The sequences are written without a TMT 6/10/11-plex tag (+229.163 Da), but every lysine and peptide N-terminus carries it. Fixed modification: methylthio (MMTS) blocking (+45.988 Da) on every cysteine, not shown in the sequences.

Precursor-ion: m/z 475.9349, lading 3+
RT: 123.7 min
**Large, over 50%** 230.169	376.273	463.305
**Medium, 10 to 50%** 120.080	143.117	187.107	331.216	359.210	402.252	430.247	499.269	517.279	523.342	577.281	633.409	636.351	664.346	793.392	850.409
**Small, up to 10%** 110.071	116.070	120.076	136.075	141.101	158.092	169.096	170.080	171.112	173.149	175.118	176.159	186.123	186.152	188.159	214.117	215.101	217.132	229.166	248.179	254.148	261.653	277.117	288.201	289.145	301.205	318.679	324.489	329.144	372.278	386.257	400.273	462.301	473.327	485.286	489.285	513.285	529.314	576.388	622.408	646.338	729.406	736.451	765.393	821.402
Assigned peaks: y(1) 376.273, y(2) 463.305, y(3) 576.388, y(4) 633.409, b(1) 359.210, b(2) 430.247, b(3) 517.279, b(4) 664.346, b(5) 793.392, b(6) 850.409, b(3)-18 499.269, b(4)-18 646.338, a(1) 331.216, a(2) 402.252, a(3) 489.285, a(4) 636.351, a(5) 765.393, internal GI-28 143.117, internal GI 171.112, internal FE 277.117, imm. F 120.080, cleaved tag 230.169
Peptide: EASFEGISK - very strong, 99%
Calculated mass: 1424.7917 Da | Mass error: -6.2 ppm | Intensity explained: 78% | Residues the ladder does not order: none

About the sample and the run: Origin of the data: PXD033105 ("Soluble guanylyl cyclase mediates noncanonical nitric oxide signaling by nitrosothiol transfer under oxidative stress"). Organisms in this study: Mus musculus and Rattus norvegicus. Peptides were generated by digestion with trypsin. Recorded on Q Exactive HF.